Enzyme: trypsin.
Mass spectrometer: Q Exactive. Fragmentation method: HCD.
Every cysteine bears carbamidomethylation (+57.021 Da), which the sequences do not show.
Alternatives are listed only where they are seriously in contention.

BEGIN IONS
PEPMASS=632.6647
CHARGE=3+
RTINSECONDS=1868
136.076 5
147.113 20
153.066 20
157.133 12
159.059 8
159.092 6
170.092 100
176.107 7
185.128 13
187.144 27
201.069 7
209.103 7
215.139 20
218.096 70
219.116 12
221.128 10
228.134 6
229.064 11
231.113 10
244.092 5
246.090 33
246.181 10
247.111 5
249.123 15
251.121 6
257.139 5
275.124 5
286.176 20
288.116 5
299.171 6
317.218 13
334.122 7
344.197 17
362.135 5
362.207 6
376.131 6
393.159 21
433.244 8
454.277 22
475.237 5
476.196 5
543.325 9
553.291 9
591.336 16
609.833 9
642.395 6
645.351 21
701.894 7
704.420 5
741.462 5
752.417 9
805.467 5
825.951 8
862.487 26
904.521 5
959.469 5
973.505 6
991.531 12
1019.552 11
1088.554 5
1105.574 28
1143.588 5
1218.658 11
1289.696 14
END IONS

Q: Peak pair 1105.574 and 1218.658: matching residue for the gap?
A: Subtraction gives 113.084, which matches the residue mass of leucine or isoleucine (L/I) (113.084).

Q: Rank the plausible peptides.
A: NMFTIALNEGTLHHAVK
How sure: 99%
Competing matches: nothing close

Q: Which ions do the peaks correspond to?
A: {"y1": 147.113, "int IA-CO": 157.133, "int IA": 185.128, "int TI-CO": 187.144, "int HA": 209.103, "int TI": 215.139, "a2": 218.096, "int FT-CO": 221.128, "int LN": 228.134, "b2-NH3": 229.064, "int FT-H2O": 231.113, "int NE": 244.092, "b2": 246.090, "y2": 246.181, "int FT": 249.123, "int HH": 275.124, "int TIA": 286.176, "int EGT": 288.116, "int ALN": 299.171, "y3": 317.218, "y6-NH3^2": 344.197, "int FTI": 362.207, "b3-NH3": 376.131, "b3": 393.159, "int FTIA": 433.244, "y4": 454.277, "b4-H2O": 476.196, "y10^2": 553.291, "y5": 591.336, "y11^2": 609.833, "y12^2": 645.351, "y13^2": 701.894, "y6": 704.420, "y14^2": 752.417, "y7": 805.467, "y15^2": 825.951, "y8": 862.487, "y9": 991.531, "y10-NH3": 1088.554, "y10": 1105.574, "y11": 1218.658, "y12": 1289.696}
Probably mixed in: M(ox)VDYVVPTGIR (2+), giving b2 247.111, b3 362.135, y5 543.325, y6 642.395, y7 741.462, y8 904.521, y9 1019.552